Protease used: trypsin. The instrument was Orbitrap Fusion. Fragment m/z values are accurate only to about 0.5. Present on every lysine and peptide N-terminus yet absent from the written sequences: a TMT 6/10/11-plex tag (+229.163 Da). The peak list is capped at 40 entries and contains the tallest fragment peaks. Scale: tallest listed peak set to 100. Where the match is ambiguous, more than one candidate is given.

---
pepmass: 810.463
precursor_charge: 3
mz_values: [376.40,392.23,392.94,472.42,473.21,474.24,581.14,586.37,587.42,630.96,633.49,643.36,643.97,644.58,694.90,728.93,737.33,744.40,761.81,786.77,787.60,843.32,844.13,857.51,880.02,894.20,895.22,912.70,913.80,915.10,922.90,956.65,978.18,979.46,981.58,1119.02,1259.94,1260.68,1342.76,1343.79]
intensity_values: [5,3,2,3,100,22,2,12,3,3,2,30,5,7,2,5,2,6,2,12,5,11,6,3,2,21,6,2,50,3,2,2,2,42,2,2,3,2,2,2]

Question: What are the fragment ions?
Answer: 376.40 (y1 +K), 473.21 (y2 +P), 586.37 (y3 +L), 643.36 (y4 +G), 744.40 (y5 +T), 857.51 (y6 +L), 956.65 (y7 +V), 737.33 (b12^2), 786.77 (b13^2 +V), 843.32 (b14^2 +L), 894.20 (b15^2 +T), 979.46 (b17^2 +GL), 915.10 (y15-H2O^2), 913.80 (b16-H2O^2), 474.24 (y2+i), 587.42 (y3+i)

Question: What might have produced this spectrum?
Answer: AQPGFGEDEVTIVLTGLPK
P(correct): 99%